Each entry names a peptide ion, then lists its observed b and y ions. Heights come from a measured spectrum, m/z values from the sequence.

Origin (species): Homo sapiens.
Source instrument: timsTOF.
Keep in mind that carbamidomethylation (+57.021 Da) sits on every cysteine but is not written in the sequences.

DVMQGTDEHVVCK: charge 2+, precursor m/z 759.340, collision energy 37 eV
215.103 64 b2
307.143 54 y2
346.143 18 b3
406.212 16 y3
474.202 25 b4
505.280 25 y4
531.223 81 b5
632.271 48 b6
642.339 23 y5
747.298 34 b7
771.382 27 y6
886.409 40 y7
987.456 22 y8
1013.399 28 b9
1044.478 54 y9
1112.468 100 b10
1172.536 21 y10
1211.536 21 b11
1303.577 21 y11
1371.567 21 b12

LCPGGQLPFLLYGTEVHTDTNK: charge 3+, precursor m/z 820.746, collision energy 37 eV
261.156 9 y2
274.122 57 b2
358.172 11 y6++
362.203 15 y3
407.706 10 y7++
428.196 10 b4
472.228 6 y8++
477.230 10 y4
485.218 8 b5
522.751 13 y9++
551.262 6 y10++
578.278 17 y5
613.276 18 b6
632.794 9 y11++
715.337 17 y6
726.360 10 b7
745.878 12 y13++
814.405 11 y7
823.413 7 b8
867.938 16 y15++
924.481 8 y16++
943.448 8 y8
970.482 10 b9
988.510 6 y17++
1017.021 6 y18++
1044.496 6 y9
1045.531 6 y19++
1083.566 6 b10
1094.058 100 y20++
1100.541 9 b20++
1101.517 13 y10
1157.562 3 b21++
1196.650 6 b11
1264.580 7 y11
1359.713 8 b12
1377.664 6 y12
1490.749 5 y13

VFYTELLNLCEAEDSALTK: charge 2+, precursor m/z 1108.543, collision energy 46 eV
410.207 94 b3
432.282 65 y4
511.255 52 b4
634.341 44 y6
640.298 30 b5
753.382 28 b6
763.383 32 y7
834.420 33 y8
866.466 50 b7
980.509 93 b8
1093.593 55 b9
1123.494 43 y10
1236.578 56 y11
1350.621 37 y12
1382.666 41 b11
1463.705 55 y13
1576.789 100 y14

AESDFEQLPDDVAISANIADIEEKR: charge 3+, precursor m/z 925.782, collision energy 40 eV
550.214 68 b5
679.257 74 b6
860.447 60 y7
920.400 77 b8
928.473 100 y17++
985.015 96 y18++
1049.045 50 y19++
1187.100 53 y21++

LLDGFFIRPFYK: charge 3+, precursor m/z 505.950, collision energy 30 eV
310.176 94 y2
559.313 62 y8++
587.824 100 y9++
645.338 77 y10++
693.361 33 b6
710.398 29 y5
823.482 47 y6
970.551 71 y7
1117.619 42 y8
1174.641 54 y9
1289.668 32 y10

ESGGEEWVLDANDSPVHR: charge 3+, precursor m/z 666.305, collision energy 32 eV
298.169 100 y5++
312.178 55 y2
448.223 58 y8++
508.299 27 y4
562.278 75 y10++
589.210 29 b6
595.331 57 y5
611.812 40 y11++
710.358 35 y6
769.373 79 y13++
824.401 59 y7
874.358 17 b8
890.916 49 y16++
1010.465 32 y9
1102.469 46 b10
1123.549 56 y10

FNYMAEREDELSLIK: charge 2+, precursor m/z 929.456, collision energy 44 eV
262.119 94 b2
373.281 67 y3
425.182 49 b3
460.313 64 y4
573.397 100 y5
702.440 41 y6
946.509 49 y8
1156.473 80 b9
1285.515 47 b10
1485.631 54 b12